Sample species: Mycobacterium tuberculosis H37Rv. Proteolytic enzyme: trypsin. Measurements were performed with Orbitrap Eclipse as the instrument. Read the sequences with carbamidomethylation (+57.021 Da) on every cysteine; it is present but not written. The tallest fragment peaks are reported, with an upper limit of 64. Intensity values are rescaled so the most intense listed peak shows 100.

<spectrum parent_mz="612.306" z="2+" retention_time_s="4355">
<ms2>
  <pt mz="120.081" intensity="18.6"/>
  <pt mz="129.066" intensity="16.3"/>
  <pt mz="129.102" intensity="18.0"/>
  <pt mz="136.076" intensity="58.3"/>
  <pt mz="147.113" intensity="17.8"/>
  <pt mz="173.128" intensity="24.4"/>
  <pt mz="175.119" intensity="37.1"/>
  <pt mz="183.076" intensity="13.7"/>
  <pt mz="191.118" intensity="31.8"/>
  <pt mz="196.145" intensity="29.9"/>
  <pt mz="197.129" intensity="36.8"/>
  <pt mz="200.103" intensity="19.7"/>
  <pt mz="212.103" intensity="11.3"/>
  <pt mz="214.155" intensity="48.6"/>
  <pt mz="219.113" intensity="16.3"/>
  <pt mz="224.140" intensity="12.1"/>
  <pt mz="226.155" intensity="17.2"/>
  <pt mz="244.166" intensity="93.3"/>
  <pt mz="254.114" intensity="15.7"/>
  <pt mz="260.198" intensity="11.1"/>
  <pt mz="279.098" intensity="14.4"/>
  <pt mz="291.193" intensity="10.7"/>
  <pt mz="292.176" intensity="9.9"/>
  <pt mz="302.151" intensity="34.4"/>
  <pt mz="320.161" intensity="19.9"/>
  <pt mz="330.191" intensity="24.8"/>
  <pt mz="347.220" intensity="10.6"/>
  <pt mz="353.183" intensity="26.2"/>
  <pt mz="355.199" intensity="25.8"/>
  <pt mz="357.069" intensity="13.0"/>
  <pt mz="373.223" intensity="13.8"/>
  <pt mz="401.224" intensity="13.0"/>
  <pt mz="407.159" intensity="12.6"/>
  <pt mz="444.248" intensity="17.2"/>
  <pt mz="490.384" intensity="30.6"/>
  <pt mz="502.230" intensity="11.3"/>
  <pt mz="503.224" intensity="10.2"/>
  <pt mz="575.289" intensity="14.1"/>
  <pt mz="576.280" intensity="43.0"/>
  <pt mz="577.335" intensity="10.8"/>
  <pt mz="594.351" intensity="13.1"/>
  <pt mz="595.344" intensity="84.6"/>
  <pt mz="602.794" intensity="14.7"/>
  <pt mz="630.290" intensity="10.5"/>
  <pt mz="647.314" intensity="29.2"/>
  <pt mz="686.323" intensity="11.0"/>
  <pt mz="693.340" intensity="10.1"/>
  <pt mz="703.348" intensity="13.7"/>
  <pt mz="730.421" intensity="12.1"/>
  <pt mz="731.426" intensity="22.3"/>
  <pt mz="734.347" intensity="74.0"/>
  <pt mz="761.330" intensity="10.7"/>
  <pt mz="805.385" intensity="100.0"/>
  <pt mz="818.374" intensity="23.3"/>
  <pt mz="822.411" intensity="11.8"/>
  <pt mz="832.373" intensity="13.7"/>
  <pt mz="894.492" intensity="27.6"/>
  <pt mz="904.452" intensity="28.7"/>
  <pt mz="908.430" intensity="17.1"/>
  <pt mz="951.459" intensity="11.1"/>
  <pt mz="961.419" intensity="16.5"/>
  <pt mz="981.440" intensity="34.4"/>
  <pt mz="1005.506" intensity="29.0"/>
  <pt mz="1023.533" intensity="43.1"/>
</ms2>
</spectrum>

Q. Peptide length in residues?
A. Length: 13 residues.

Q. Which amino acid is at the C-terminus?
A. R = arginine.

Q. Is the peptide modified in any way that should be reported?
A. No modifications to list.

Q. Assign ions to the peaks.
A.
175.119 y1 +R
576.280 y6
647.314 y7 +A
734.347 y8 +S
805.385 y9 +A
904.452 y10 +V
1005.506 y11 +T
219.113 b2 +AF
320.161 b3 +T
502.230 y5-NH3
630.290 y7-NH3
302.151 b3-H2O
401.224 b4-H2O
191.118 a2
200.103 internal-AGA
120.081 imm. F

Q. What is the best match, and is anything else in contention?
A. AFTVASAGASADR
Conf.: 99%
Probable co-eluting peptide: QIYDQMAEPK, charge 2, m/z 611.79; its peaks: y1 147.113, y2 244.166, y4 444.248, y5 575.289, y6 703.348, y7 818.374, y8 981.440